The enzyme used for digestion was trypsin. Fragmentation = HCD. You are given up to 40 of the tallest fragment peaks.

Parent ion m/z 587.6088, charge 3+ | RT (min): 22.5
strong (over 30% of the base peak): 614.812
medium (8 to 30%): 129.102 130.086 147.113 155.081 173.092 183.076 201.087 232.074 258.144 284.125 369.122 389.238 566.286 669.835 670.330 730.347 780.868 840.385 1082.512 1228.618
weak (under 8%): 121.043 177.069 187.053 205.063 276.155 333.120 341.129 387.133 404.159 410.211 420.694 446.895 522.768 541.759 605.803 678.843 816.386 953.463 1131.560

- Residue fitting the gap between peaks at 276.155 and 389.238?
  The match is leucine or isoleucine (L/I): gap 113.083, residue mass 113.084.

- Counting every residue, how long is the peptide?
  16 residues long.

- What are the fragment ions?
  y1 +K	147.113
y2 +E	276.155
y3 +I	389.238
y9++	522.768
y10 +S	1131.560
y10++	566.286
y11 +P	1228.618
y11++	614.812
y12++ +Q	678.843
y14++ +TC	780.868
y15++ +A	816.386
b2 +EA	201.087
y1-H2O	129.102
y1-NH3	130.086
y2-H2O	258.144
y11-H2O++	605.803
y12-H2O++	669.835
y12-NH3++	670.330
b2-H2O	183.076
b3-H2O	284.125
b4-H2O	387.133
a2	173.092
int. TC-CO	177.069
int. TC-H2O	187.053
int. TC	205.063
int. CQ	232.074
int. TCQ	333.120
int. ATCQ	404.159

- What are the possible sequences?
  1. EATCQPSGTRPEDIEK | 99%

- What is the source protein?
  Microtubule-associated protein tau (Mapt, P10637, Mus musculus), residues 148 to 163.